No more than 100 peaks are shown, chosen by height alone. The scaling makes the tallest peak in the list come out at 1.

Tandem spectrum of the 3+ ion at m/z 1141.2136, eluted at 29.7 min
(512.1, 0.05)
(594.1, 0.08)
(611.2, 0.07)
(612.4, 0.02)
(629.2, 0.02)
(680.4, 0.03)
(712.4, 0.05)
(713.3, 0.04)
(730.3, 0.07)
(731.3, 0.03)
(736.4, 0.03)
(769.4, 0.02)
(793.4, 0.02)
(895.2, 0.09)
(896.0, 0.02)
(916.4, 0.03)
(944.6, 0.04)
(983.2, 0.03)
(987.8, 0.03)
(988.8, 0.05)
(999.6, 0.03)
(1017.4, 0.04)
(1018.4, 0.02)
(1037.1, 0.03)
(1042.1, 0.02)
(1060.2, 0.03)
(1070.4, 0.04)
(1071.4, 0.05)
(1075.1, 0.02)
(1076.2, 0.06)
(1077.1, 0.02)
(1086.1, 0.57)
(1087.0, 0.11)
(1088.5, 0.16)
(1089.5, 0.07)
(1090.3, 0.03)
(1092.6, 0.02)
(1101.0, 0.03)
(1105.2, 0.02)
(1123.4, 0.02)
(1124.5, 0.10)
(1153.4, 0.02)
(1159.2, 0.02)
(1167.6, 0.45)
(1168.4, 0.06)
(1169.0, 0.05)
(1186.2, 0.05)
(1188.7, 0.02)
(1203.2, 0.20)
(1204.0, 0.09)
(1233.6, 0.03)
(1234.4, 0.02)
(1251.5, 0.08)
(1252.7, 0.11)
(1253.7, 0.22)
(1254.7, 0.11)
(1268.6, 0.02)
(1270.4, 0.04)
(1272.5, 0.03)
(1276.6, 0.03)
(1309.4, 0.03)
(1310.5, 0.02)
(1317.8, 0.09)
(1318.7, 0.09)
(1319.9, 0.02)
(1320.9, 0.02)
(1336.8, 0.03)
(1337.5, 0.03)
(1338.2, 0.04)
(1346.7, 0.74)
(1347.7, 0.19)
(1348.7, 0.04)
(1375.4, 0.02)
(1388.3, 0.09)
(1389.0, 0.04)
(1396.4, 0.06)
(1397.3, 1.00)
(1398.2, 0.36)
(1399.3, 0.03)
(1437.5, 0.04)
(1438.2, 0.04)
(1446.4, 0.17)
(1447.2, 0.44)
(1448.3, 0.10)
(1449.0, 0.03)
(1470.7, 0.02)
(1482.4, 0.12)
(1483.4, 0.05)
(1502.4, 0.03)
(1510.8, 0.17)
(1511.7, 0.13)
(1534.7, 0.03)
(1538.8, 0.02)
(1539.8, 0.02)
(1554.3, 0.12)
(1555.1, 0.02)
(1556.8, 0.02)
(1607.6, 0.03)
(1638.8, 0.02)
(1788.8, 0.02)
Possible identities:
1) GGEASGAVTGETAYPVSVSDDLGN[Deamidated]NVEIEKEPTK, probability 60%
2) GGEASGAVTGETAYPVSVSDDLGNN[Deamidated]VEIEKEPTK, probability 30%
Too few site-determining ions to place the modification firmly.
Marked peaks, assuming the first:
1397.3	y26++
1346.7	y25++
1086.1	y20++
1167.6	y21++
1447.2	y27++
1253.7	y23++
1203.2	y22++
1510.8	y29++
1088.5	b13
1554.3	y30++
1482.4	y28++
1388.3	y26-H2O++
895.2	y16++
1251.5	b14
611.2	b8-H2O
730.3	b9
1089.5	b13 M+1
712.4	b9-H2O
944.6	y17++
1070.4	b13-H2O
1017.4	b12
916.4	b11
1233.6	b14-H2O
1534.7	b17
1018.4	b12 M+1
769.4	b10-H2O
1234.4	b14-H2O M+1

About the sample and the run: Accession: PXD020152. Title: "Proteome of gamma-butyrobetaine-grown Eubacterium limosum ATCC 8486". The sample was sourced from Eubacterium limosum. Digestion of the proteins employed trypsin. Instrument: Orbitrap Fusion. Fragment m/z values are accurate only to about 0.5.